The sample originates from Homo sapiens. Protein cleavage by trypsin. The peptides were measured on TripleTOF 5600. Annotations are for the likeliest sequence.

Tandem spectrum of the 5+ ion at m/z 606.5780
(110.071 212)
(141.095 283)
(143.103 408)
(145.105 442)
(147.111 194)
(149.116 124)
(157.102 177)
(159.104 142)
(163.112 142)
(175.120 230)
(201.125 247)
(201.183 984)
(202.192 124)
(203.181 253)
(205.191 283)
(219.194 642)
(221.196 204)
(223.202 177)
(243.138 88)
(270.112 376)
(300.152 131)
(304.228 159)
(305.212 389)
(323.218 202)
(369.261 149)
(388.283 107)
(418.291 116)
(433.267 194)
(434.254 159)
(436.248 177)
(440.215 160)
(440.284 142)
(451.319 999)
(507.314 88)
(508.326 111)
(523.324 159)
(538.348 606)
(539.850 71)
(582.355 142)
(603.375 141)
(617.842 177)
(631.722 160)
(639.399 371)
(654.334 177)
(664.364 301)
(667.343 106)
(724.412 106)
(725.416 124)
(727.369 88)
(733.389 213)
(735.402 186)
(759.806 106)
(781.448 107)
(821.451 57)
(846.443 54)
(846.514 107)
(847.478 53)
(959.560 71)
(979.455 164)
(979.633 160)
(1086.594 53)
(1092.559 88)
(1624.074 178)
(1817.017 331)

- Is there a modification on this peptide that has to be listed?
  Yes. Modification entry: an iTRAQ 8-plex tag on the N-terminus, an iTRAQ 8-plex tag on K1, an iTRAQ 8-plex tag on K6 and an iTRAQ 8-plex tag on K17.

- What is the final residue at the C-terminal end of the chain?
  K, that is, lysine.

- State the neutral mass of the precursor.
  Neutral mass = 5 × (m/z − 1.00728) = 3027.854 Da.

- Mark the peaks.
  305.212: cleaved tag; 369.261: b1(2+); 434.254: y5(2+); 440.215: internal PGDLG; 451.319: y1; 538.348: y2; 539.850: b4(2+); 617.842: y9-NH3(2+); 639.399: y3; 759.806: b13(3+); 979.633: b3; 1624.074: b6

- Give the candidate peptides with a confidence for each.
  (+304.21)-K(+304.21)IEVIK(+304.21)PGDLGVDLTSK(+304.21)
Confidence: 99%

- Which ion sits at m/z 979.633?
  Ion: b3. m/z: 979.633. Corresponds to the first 3 residues (KIE), charge 1+.

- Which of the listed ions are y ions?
  y1, y2, y3 and y5.

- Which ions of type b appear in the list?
  b1, b3, b4, b6 and b13.